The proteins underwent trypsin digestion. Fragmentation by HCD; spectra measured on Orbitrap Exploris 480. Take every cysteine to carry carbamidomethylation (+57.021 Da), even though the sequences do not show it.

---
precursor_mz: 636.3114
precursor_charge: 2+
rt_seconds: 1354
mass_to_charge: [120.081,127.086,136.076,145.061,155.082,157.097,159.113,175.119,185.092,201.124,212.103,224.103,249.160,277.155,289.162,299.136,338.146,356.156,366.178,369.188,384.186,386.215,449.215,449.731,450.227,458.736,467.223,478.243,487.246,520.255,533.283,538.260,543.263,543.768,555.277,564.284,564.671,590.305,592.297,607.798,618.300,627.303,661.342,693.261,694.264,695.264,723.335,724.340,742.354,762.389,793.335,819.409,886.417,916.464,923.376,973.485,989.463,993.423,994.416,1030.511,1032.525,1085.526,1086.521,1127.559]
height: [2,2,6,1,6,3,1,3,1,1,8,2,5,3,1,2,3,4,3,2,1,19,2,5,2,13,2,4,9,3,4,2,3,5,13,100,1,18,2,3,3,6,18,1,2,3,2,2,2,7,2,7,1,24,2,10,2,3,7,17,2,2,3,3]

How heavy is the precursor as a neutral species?
1270.608 Da, from (m/z − 1.00728) × 2.

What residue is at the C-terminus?
R (arginine).

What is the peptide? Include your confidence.
GSPGGPGTAGFPGGR
Probability: 0.99
Next best: n/a

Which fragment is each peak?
[(564.284, "y13++"), (916.464, "y10"), (386.215, "y4"), (590.305, "y6"), (661.342, "y7"), (1030.511, "y12"), (458.736, "y10++"), (555.277, "y13-H2O++"), (973.485, "y11"), (487.246, "y11++"), (212.103, "internal PGG"), (762.389, "y8"), (819.409, "y9"), (155.082, "internal PG"), (627.303, "precursor-H2O++"), (449.731, "y10-H2O++"), (356.156, "b5"), (533.283, "y5"), (478.243, "y11-H2O++"), (338.146, "b5-H2O"), (366.178, "internal PGGPG"), (1127.559, "y13"), (157.097, "internal SP-CO"), (607.798, "y14++"), (175.119, "y1"), (224.103, "b3-H2O"), (450.227, "y10-NH3++"), (120.081, "F immonium"), (127.086, "internal PG-CO"), (299.136, "b4"), (467.223, "internal PGGPGT"), (369.188, "y4-NH3"), (384.186, "internal PGTAG"), (145.061, "b2"), (289.162, "y3"), (185.092, "internal SP")]

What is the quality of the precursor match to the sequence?
The calculated m/z equals 636.3100; accordingly, the error equals +2.2 ppm.

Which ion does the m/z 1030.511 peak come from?
m/z 1030.511 represents y12, namely the last 12 residues (GGPGTAGFPGGR), charge 1+.